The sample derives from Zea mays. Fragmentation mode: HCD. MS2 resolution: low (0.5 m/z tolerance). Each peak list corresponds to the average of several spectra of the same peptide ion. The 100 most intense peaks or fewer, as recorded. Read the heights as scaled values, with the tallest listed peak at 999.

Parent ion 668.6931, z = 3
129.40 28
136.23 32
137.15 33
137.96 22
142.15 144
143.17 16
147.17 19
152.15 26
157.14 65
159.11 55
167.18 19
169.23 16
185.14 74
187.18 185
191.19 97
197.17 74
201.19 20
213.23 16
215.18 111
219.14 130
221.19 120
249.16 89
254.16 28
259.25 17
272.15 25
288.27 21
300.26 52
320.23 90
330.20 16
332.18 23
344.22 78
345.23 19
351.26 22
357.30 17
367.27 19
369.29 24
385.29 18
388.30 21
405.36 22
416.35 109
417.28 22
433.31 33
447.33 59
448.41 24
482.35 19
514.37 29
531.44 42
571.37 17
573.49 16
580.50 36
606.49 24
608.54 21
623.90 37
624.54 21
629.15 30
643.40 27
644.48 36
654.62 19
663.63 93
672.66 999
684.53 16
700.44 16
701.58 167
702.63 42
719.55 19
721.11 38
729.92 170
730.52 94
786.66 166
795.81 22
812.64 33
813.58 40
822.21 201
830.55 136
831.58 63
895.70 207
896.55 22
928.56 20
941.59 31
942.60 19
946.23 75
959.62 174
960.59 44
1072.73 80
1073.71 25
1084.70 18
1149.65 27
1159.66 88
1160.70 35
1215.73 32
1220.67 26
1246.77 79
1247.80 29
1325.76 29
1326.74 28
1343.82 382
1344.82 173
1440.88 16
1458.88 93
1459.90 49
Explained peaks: 147.17 (y1 +K), 416.35 (y3 +RL), 531.44 (y4 +D), 644.48 (y5 +L), 701.58 (y6 +G), 830.55 (y7 +E), 959.62 (y8 +E), 1072.73 (y9 +L), 1159.66 (y10 +S), 580.50 (y10^2), 1246.77 (y11 +S), 623.90 (y11^2), 1343.82 (y12 +P), 672.66 (y12^2), 1458.88 (y13 +D), 729.92 (y13^2), 786.66 (y14^2 +I), 822.21 (y15^2 +A), 895.70 (y16^2 +F), 946.23 (y17^2 +T), 215.18 (b2 +IT), 433.31 (b4 +FA), 812.64 (y7-H2O), 941.59 (y8-H2O), 1325.76 (y12-H2O), 663.63 (y12-H2O^2), 197.17 (b2-H2O), 344.22 (b3-H2O), 187.18 (a2), 405.36 (a4), 417.28 (y3 iso1), 702.63 (y6 iso1), 831.58 (y7 iso1), 942.60 (y8-H2O iso1), 960.59 (y8 iso1), 1073.71 (y9 iso1), 1160.70 (y10 iso1), 1247.80 (y11 iso1), 1344.82 (y12 iso1), 1459.90 (y13 iso1)
Peptide: ITFAIDPSSLEEGLDRLK
Estimated probability: 99%
Formula: C89H146N22O30 | Intensity explained: 68% | Bond coverage: 16 of 17